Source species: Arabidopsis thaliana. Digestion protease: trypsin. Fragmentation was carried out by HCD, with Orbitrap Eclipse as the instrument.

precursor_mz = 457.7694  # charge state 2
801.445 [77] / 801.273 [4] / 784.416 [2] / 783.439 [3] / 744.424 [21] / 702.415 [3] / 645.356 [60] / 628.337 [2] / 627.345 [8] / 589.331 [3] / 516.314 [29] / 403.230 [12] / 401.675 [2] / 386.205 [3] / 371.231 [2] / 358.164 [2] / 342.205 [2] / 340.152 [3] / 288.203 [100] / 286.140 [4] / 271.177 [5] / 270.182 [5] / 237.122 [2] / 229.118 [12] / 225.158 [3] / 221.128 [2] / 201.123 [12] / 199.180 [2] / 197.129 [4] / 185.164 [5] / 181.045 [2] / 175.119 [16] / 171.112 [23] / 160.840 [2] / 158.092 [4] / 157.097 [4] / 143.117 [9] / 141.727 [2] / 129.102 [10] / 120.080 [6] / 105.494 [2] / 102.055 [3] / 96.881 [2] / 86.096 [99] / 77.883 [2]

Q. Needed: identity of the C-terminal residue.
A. The residue is arginine (R).

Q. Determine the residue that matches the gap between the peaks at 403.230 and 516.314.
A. The difference is 113.084, which corresponds to leucine or isoleucine (L/I), residue mass 113.084.

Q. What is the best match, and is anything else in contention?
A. LGVELDLR
Assignment confidence: secure

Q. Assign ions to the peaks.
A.
imm(L/I): 86.096
imm(E): 102.055
int(GV-CO): 129.102
a2: 143.117
int(GV): 157.097
y1-NH3: 158.092
b2: 171.112
y1: 175.119
int(VE-CO): 201.123
int(VE): 229.118
b3: 270.182
y2-NH3: 271.177
int(GVE): 286.140
y2: 288.203
int(ELD-H2O): 340.152
int(VEL): 342.205
int(ELD): 358.164
y3-NH3: 386.205
y3: 403.230
y4: 516.314
y5: 645.356
y6: 744.424
y7-H2O: 783.439
y7-NH3: 784.416
y7: 801.445

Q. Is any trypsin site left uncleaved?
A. None were missed.

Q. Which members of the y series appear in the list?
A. y1, y2, y3, y4, y5, y6 and y7.